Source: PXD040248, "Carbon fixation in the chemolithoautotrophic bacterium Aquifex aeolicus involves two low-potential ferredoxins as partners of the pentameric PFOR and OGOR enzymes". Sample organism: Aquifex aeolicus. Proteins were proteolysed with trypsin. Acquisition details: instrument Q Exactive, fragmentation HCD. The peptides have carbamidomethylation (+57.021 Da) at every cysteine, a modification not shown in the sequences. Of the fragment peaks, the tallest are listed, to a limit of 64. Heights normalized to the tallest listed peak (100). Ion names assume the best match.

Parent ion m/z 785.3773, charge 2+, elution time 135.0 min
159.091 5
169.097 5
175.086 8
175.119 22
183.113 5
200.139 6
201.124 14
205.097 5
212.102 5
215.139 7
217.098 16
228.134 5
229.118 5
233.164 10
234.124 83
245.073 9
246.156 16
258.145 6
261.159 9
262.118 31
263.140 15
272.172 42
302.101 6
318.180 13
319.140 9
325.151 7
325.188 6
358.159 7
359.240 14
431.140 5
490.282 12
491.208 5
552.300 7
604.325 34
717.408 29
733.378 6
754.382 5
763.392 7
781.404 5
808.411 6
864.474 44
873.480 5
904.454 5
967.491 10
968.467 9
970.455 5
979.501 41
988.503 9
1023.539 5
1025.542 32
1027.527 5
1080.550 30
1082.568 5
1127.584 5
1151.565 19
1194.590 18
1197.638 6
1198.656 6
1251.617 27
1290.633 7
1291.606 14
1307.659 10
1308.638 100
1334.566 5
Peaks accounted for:
  175.119 y1
  246.156 y2
  359.240 y3
  490.282 y4
  604.325 y5
  717.408 y6
  864.474 y7
  979.501 y8
  1080.550 y9
  1194.590 y10
  1251.617 y11
  1308.638 y12
  262.118 b2
  319.140 b3
  1290.633 y12-18
  1291.606 y12-17
  234.124 a2
  200.139 internal-LN-28
  205.097 internal-FG
  228.134 internal-LN
  233.164 internal-FL-28
  261.159 internal-FL
Peptide candidates:
* NFGGNTDFLNMLAR (confidence 0.99)
Modified residues: none
Elemental formula: C68H104N20O21S
Backbone bonds with an ion: 12 of 13
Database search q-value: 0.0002
Organism: Aquifex aeolicus
Peptide ends: one end was not made by the enzyme
Residues the ladder does not order: N1-F2